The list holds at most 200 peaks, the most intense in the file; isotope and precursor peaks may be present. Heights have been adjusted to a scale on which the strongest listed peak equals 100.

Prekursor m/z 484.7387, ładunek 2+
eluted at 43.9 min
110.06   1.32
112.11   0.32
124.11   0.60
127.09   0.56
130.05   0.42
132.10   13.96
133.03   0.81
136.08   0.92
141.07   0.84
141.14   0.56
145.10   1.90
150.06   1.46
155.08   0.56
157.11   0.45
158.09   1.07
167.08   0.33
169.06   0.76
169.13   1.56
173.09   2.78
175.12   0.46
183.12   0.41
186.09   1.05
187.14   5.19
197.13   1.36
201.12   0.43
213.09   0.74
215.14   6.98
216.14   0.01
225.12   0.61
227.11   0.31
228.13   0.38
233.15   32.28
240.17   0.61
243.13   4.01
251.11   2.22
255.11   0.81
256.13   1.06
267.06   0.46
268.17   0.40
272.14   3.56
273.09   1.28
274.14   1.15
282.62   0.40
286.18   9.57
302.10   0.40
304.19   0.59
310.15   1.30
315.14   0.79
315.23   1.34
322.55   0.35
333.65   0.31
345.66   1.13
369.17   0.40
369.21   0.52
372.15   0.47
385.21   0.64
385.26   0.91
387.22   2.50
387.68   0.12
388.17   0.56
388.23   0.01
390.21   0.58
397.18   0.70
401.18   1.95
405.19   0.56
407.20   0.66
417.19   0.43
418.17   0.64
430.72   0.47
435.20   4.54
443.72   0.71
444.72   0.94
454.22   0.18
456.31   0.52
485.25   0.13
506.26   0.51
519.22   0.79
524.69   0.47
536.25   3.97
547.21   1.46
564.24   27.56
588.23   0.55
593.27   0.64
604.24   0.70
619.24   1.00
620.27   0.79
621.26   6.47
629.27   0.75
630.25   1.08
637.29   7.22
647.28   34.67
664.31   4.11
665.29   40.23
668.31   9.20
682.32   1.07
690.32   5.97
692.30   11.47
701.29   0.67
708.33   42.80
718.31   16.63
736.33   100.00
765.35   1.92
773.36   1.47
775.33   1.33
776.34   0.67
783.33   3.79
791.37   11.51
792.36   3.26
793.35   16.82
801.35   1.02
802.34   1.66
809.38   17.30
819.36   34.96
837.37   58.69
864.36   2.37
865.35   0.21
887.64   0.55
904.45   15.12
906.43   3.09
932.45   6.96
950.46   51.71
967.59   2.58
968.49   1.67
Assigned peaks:
b6+	736.33
b7+	837.37
a6+	708.33
b5+	665.29
b7-H2O+	819.36
b5-H2O+	647.28
y2+	233.15
b4+	564.24
a7+	809.38
b6-H2O+	718.31
y1+	132.10
y3-H2O+	286.18
a5+	637.29
y2-H2O+	215.14
b3+	435.20
a4+	536.25
b2+	272.14
internal TA	173.09
y4-H2O+	387.22
internal TA-CO	145.10
b4-NH3+	547.21
internal TAT	274.14
internal TAT-H2O	256.13
Imm-Y	136.08
b2-NH3+	255.11
a3+	407.20
b3-NH3+	418.17
y3+	304.19
internal TA-H2O	155.08
b3-H2O+	417.19
b4++	282.62
y2-H2O+ isotope	216.14
y4-H2O+ isotope	388.23
Proposed peptide: RDYETATL (99%)
Modifications: none | Calculated mass: 967.4611 Da | Observed mass: 967.463 Da

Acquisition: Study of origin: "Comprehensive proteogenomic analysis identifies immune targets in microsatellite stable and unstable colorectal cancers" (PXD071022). Source species: Homo sapiens. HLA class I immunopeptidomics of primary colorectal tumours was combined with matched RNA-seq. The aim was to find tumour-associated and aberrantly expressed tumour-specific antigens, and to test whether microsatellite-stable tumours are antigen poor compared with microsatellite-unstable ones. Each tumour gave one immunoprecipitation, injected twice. Prep note: protease digestion skipped. MS instrument: Orbitrap Ascend.